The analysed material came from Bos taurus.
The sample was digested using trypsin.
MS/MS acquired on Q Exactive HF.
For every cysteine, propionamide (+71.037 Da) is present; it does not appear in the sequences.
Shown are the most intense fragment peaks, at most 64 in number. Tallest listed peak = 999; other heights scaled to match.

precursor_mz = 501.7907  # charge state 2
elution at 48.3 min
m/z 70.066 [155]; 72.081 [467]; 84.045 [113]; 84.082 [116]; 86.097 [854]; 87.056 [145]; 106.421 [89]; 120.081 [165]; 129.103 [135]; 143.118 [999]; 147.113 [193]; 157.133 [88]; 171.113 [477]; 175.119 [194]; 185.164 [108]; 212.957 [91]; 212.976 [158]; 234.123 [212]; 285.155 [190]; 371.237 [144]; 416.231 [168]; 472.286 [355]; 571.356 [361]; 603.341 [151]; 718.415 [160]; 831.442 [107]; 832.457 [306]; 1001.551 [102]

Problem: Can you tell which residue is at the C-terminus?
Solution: Arginine (R).

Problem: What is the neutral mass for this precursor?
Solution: It is 1001.567 Da, since (m/z − 1.00728) × 2 gives that value.

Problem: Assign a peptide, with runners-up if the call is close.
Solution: GINFVTPVR 99%

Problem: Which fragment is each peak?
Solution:
70.066 → Imm-P
72.081 → Imm-V
86.097 → Imm-L/I
87.056 → Imm-N
120.081 → Imm-F
143.118 → a2
171.113 → b2
175.119 → y1
285.155 → b3
371.237 → y3
472.286 → y4
571.356 → y5
718.415 → y6
832.457 → y7

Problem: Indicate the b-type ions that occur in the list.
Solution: b2 and b3.